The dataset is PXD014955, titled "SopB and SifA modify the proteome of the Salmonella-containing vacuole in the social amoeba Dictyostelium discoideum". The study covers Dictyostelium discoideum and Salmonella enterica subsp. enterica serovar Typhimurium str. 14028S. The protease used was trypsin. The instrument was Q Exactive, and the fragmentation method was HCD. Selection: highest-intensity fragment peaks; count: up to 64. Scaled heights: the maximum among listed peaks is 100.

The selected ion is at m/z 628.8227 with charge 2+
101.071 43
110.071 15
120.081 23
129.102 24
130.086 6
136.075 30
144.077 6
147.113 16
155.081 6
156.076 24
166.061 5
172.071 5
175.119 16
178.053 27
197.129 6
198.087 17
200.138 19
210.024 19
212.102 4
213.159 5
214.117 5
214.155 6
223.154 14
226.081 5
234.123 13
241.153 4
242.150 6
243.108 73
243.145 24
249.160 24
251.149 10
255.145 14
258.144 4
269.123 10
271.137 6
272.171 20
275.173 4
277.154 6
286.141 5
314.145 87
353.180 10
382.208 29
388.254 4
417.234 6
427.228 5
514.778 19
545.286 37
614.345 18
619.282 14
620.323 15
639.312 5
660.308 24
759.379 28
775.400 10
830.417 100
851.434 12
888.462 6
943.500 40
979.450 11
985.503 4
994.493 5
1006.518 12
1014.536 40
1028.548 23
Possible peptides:
1. [+57.0215]-ANAIAVDC[+57.0215]IPR [70%]
Neutral mass: 1255.631 Da
Ions assigned: 101.071 a1; 175.119 y1; 226.081 b2-NH3; 243.108 b2; 255.145 y2-NH3; 272.171 y2; 286.141 AVD internal; 314.145 b3; 427.228 b4; 545.286 y4; 660.308 y5; 759.379 y6; 830.417 y7; 943.500 y8; 1014.536 y9